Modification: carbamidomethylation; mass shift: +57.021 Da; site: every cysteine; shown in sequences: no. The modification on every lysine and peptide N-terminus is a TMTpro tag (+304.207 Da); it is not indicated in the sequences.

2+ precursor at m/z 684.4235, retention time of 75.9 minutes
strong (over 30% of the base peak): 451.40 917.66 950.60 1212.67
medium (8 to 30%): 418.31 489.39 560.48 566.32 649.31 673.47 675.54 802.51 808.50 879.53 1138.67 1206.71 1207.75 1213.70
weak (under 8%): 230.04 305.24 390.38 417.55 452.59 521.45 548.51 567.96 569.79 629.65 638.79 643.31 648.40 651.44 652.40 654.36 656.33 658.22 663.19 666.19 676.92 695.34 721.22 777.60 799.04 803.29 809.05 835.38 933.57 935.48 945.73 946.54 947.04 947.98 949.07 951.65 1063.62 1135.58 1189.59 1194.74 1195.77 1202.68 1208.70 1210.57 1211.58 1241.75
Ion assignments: 451.40 (y(1) +K), 566.32 (y(2) +D), 695.34 (y(3) +E), 808.50 (y(4) +L), 879.53 (y(5) +A), 950.60 (y(6) +A), 418.31 (b(1) +L), 489.39 (b(2) +A), 560.48 (b(3) +A), 673.47 (b(4) +L), 802.51 (b(5) +E), 917.66 (b(6) +D), 933.57 (y(6)-NH3), 390.38 (a(1)), 675.54 (precursor-H2O++), 452.59 (y(1) 13C), 951.65 (y(6) 13C)
ID: LAALEDK 99%
Calculated mass: 1366.8317 Da; Precursor error: +0.5 ppm; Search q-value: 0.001; Source protein: Spectrin alpha chain, non-erythrocytic 1 (Sptan1, P16546); Species: Mus musculus; Measured neutral mass: 1366.832 Da; Specificity: one end was not made by the enzyme; Order not fixed by the main ion series: none

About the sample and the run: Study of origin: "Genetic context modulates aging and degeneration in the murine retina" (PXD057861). The specimen is from Mus musculus. Cleavage enzyme: trypsin. The peptide ions were fragmented by CID; the mass spectrometer was Orbitrap Eclipse. Low-resolution MS/MS; allow 0.5 m/z on fragment masses.